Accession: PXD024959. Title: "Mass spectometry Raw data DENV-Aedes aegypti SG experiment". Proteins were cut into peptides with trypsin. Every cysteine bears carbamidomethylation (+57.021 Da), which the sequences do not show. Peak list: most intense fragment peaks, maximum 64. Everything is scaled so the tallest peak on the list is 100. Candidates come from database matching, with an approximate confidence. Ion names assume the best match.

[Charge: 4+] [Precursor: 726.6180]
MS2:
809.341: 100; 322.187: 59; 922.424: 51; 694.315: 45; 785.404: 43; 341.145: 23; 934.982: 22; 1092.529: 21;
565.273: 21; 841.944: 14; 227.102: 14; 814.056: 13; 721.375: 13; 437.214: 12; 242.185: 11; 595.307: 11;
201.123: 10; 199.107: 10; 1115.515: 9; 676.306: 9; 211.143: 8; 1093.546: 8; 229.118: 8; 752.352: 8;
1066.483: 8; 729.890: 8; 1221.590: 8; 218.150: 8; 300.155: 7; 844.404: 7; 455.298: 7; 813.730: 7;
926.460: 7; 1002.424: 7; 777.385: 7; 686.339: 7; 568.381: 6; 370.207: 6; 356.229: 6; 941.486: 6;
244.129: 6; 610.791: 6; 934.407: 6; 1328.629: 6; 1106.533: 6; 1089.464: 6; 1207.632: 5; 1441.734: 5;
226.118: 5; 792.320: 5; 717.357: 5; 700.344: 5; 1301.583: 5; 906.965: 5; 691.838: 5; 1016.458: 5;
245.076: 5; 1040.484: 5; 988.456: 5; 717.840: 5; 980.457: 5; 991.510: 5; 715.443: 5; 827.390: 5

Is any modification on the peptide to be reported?
No modifications to list.

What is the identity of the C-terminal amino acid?
R (arginine).

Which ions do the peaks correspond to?
* 201.123 = internal-LS
* 229.118 = internal-LD
* 242.185 = b2
* 245.076 = internal-DE
* 300.155 = internal-IEG
* 322.187 = y2
* 356.229 = b3
* 437.214 = y3
* 455.298 = b4
* 565.273 = y4
* 568.381 = b5
* 676.306 = y5-H2O
* 694.315 = y5
* 721.375 = b13²⁺
* 785.404 = b14²⁺
* 792.320 = y6-NH3
* 809.341 = y6
* 841.944 = b15²⁺
* 922.424 = y7
* 926.460 = b17-NH3²⁺
* 934.982 = b17²⁺
* 991.510 = b18²⁺
* 1092.529 = y9
* 1207.632 = b11
* 1441.734 = b13

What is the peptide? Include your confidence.
1) LKNVLSANTEHYAQIEGLLDEQDFR: confident

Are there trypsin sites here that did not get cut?
1 skipped, after K2.

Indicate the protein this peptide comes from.
Hypoxia up-regulated protein 1 (AaeL_AAEL017263, J9HG73, Aedes aegypti), residues 312 to 336 (shared; other genes: 1).

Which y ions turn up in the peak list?
y2, y3, y4, y5, y6, y7 and y9.